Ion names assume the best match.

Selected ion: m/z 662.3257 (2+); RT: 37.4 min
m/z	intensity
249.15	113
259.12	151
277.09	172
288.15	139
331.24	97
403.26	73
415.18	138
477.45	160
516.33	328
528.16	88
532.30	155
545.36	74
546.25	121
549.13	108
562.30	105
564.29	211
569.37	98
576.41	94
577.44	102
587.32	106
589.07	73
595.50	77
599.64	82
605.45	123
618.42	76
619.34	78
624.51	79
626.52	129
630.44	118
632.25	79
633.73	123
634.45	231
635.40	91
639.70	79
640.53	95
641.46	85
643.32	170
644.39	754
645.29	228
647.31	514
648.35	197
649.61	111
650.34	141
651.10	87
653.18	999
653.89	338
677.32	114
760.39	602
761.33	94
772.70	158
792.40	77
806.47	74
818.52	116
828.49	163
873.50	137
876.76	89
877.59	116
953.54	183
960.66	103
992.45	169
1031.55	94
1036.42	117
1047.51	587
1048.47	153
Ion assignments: 288.15: y_2 +LR, 403.26: y_3 +D, 532.30: y_4 +E, 647.31: y_5 +D, 760.39: y_6 +I, 873.50: y_7 +L, 960.66: y_8 +S, 1047.51: y_9 +S, 589.07: y_10^2 +E, 277.09: b_2 +FE, 564.29: b_5 +SSL, 677.32: b_6 +I, 792.40: b_7 +D, 1036.42: b_9 +ED, 259.12: b_2-H2O, 546.25: b_5-H2O, 249.15: a_2, 653.18: p-H2O^2, 648.35: y_5 isotope, 761.33: y_6 isotope, 1048.47: y_9 isotope
Potential peptides:
#1 FESSLIDEDLR - 99%
PTMs: none
Formula: C57H90N14O22
Monoisotopic mass: 1322.6354 Da
Precursor mass error: +1.1 ppm
Explained intensity: 45%
Backbone bonds with an ion: 9 of 10
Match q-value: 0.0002
Observed mass: 1322.637 Da
Termini: one end was not made by the enzyme
Residues whose order the peaks leave open: L10-R11

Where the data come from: Conditions of this sample: run type: standard; material: synthetic tryptic peptide pool. The instrument in this experiment was Orbitrap Fusion ETD; ions were fragmented by CID. Fragment masses are of low resolution, good to about 0.5 m/z. Source: synthetic peptides.